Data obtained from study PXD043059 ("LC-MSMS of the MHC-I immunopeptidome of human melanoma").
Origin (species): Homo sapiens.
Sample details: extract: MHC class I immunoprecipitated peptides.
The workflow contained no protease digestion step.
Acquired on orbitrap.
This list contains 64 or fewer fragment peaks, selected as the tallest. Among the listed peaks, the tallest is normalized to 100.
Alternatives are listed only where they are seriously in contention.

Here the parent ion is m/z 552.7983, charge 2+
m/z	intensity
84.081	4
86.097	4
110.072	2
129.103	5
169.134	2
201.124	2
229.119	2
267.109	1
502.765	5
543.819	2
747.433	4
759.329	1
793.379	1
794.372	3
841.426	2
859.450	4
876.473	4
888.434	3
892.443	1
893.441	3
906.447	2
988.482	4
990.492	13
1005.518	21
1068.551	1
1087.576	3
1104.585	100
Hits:
- VEEMRSRVV (confidence 99%)
Mods: none
Molecular formula: C45H81N15O15S
Monoisotopic mass: 1103.5757 Da
Precursor error: +5.7 ppm
Bond coverage: 4 of 8
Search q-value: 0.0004
From protein: DNA-directed RNA polymerases I and III subunit RPAC1 (POLR1C, O15160)
Order not fixed by the main ion series: M4-R7
Annotated peaks: prec 1104.59, y8 1005.52, y7 876.47, y8-NH3 988.48, y7-NH3 859.45, y6 747.43, b7 888.43, a2 201.12, b2 229.12